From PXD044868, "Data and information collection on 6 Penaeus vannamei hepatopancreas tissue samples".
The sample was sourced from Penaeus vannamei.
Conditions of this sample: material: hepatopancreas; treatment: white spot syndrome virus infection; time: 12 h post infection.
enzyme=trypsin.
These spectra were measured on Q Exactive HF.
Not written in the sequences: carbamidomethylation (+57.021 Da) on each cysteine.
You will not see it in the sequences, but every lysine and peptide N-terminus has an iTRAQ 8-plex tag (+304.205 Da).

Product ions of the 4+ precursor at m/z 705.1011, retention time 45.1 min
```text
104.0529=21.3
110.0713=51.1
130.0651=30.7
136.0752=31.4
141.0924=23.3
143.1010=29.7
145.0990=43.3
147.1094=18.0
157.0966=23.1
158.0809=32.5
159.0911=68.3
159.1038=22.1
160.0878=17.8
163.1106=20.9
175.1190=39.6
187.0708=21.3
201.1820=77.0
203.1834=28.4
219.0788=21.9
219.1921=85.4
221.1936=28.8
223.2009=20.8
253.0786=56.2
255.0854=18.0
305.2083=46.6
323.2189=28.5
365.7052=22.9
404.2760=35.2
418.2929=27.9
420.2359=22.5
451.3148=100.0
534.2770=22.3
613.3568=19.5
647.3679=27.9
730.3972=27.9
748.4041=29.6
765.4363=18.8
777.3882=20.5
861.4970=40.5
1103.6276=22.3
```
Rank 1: DNLTLWTSDMQGEAGEGEQK
Reliability: probable
Competing matches: none
Mods: only the fixed ones
Elemental formula: C105[13C]14H189N31[15N]2O43S
Explained intensity: 32%
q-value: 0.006
Neutral mass: 2816.375 Da
Interpreted peaks:
mz,ion
104.0529,immonium M
159.0911,immonium W
305.2083,tag ion
420.2359,b(1)
451.3148,y(1)
534.2770,b(2)
647.3679,b(3)
730.3972,b(4)-H2O
748.4041,b(4)
765.4363,y(4)
861.4970,b(5)